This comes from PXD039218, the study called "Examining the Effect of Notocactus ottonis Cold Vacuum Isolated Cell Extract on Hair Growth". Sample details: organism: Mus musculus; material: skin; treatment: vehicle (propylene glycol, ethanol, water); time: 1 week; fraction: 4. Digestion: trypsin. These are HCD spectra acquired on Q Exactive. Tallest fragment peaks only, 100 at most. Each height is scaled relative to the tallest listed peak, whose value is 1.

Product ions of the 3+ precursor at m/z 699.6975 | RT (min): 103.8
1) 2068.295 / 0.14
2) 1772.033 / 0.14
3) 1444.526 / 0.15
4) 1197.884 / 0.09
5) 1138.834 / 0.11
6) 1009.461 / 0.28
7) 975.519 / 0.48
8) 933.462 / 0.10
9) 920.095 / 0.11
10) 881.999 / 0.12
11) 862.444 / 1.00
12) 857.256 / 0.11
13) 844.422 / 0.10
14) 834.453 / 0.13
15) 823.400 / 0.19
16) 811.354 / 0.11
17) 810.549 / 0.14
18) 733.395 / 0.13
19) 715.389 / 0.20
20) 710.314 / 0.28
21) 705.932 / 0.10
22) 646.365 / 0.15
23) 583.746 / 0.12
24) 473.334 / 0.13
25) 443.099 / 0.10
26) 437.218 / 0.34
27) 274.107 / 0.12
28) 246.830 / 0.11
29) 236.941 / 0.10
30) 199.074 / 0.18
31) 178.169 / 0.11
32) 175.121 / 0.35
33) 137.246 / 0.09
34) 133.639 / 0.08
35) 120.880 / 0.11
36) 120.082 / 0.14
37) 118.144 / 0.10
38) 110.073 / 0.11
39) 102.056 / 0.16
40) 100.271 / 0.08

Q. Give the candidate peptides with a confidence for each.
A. [TMT6plex]-SLSESELIGELSADFDR (prob. 0.99)

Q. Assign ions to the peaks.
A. 102.06 (immonium E), 120.08 (immonium F), 175.12 (y1), 274.11 (internal SAD), 437.22 (y3), 646.37 (b4), 710.31 (y6), 715.39 (b5-18), 733.40 (b5), 823.40 (y7), 844.42 (b6-18), 862.44 (b6), 975.52 (b7), 1009.46 (y9)

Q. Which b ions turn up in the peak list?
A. b4, b5, b6 and b7.

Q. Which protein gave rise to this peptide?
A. Calpastatin (Cast, P51125, Mus musculus), residues 442 to 458.